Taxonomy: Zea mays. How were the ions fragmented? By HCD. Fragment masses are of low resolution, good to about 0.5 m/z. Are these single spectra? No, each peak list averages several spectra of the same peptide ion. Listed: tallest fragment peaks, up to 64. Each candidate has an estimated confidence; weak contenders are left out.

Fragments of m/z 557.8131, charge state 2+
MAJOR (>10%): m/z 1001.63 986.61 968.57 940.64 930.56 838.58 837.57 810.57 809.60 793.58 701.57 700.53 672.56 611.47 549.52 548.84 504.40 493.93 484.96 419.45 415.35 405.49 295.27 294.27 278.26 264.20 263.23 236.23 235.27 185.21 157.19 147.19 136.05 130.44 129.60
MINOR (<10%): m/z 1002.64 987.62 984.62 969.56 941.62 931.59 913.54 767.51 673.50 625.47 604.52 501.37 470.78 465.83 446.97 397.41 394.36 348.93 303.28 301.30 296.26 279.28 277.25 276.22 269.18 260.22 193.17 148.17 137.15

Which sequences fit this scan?
LAYRPVHMK
Posterior probability: 0.99
Alternative assignments: n/a

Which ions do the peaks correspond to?
136.05 [immonium Y], 147.19 [y(1)], 157.19 [a(2)], 185.21 [b(2)], 260.22 [y(2)-18], 278.26 [y(2)], 301.30 [b(5)^2], 397.41 [y(3)-18], 415.35 [y(3)], 419.45 [b(7)^2], 465.83 [y(7)^2], 484.96 [b(8)^2], 501.37 [y(8)^2], 504.40 [b(4)], 548.84 [precursor-18^2], 611.47 [y(5)], 700.53 [b(6)], 701.57 [b(6)+i], 767.51 [y(6)], 837.57 [b(7)], 838.58 [b(7)+i], 913.54 [y(7)-17], 930.56 [y(7)], 931.59 [y(7)+i], 940.64 [a(8)], 968.57 [b(8)], 969.56 [b(8)+i], 984.62 [y(8)-17], 1001.63 [y(8)], 1002.64 [y(8)+i]

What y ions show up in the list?
y1, y2, y3, y5, y6, y7 and y8.

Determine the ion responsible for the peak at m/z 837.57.
The ion observed at m/z 837.57 is b(7). It represents the first 7 residues (LAYRPVH), charge 1+.

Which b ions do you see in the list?
b2, b4, b5, b6, b7 and b8.